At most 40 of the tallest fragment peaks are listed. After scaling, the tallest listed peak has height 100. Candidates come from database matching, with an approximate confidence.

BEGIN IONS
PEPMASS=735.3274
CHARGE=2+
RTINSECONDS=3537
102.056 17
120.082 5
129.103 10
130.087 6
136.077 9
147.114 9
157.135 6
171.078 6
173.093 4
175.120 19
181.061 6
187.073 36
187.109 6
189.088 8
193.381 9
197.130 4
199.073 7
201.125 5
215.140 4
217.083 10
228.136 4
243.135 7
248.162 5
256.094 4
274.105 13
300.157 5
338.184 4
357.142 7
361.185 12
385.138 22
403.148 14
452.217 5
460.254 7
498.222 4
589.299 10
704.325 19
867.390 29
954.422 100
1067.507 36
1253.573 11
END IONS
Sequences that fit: {"ESGQ(+0.98)ISYDEVGER": "almost certain"}
Mods: deamidation on Q4 | Chemical formula: C60H92N16O27 | Cleavages seen: 10 of 12 | Protein's organism: Homo sapiens
Assignments:
175.120	y1
361.185	y3
460.254	y4
589.299	y5
704.325	y6
867.390	y7
954.422	y8
1067.507	y9
1253.573	y11
217.083	b2
274.105	b3
403.148	b4
199.073	b2-H2O
256.094	b3-H2O
385.138	b4-H2O
498.222	b5-H2O
102.056	a1
189.088	a2
187.073	int(GQ(+0.98))
201.125	int(IS)
215.140	int(Q(+0.98)I-CO)
243.135	int(Q(+0.98)I)
300.157	int(GQ(+0.98)I)
136.077	imm Y

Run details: Derived from Homo sapiens. Sample details: material: saliva; clinical group: healthy; fraction: 7. Fragmented using HCD.